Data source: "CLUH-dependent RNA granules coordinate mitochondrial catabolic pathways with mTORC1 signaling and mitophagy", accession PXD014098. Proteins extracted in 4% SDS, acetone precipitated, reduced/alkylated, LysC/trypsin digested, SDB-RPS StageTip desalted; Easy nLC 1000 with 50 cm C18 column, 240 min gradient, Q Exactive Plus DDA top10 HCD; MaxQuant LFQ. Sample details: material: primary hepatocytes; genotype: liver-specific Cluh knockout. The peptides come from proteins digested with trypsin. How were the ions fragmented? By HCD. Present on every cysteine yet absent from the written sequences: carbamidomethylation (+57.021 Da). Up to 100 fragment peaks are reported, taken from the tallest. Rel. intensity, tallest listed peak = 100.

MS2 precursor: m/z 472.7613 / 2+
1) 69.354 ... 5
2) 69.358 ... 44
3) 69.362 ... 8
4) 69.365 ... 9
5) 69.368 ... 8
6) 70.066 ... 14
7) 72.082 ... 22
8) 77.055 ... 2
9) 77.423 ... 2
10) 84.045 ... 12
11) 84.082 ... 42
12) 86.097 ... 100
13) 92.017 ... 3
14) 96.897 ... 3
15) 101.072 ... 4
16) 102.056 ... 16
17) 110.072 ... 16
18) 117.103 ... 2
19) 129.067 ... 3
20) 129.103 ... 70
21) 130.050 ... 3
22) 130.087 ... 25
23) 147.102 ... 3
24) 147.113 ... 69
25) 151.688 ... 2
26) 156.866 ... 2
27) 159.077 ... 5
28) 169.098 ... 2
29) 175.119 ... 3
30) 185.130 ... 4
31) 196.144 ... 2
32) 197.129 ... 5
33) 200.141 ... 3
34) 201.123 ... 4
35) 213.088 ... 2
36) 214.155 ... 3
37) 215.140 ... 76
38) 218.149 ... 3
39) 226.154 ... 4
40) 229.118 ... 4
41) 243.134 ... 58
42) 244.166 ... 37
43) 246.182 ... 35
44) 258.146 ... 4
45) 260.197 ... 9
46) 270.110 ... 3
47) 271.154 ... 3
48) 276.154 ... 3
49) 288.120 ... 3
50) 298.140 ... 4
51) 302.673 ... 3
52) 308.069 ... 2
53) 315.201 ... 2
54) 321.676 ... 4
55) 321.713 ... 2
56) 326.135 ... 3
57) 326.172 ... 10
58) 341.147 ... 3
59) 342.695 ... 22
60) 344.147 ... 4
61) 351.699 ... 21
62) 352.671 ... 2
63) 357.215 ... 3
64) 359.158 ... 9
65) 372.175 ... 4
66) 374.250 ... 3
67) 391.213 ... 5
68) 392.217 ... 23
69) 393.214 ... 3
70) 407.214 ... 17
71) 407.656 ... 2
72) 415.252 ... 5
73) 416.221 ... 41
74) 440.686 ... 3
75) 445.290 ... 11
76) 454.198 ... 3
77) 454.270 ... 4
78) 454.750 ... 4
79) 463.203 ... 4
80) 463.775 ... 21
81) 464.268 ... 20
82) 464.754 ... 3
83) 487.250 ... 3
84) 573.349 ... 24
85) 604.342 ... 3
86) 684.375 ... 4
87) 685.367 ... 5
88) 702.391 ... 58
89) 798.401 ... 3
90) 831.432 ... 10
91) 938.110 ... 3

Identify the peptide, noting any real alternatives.
LEEQARAK (99%)

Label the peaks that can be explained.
{"84.045": "Imm-E-18", "84.082": "Imm-K-17", "86.097": "Imm-L/I", "101.072": "Imm-Q", "102.056": "Imm-E", "129.103": "y1-18", "130.087": "y1-17", "147.113": "y1", "200.141": "y2-18", "201.123": "y2-17", "215.140": "a2", "218.149": "y2", "243.134": "b2", "342.695": "y6-18^2", "351.699": "y6^2", "372.175": "b3", "374.250": "y3", "407.214": "y7-18^2", "416.221": "y7^2", "445.290": "y4", "573.349": "y5", "684.375": "y6-18", "685.367": "y6-17", "702.391": "y6", "798.401": "b7", "831.432": "y7"}

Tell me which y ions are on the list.
y1, y2, y3, y4, y5, y6 and y7.

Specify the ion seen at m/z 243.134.
Ion b2 is the peak at m/z 243.134: the first 2 residues (LE), charge 1+.

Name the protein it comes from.
Src substrate cortactin (Cttn, Q60598), residues 391 to 398.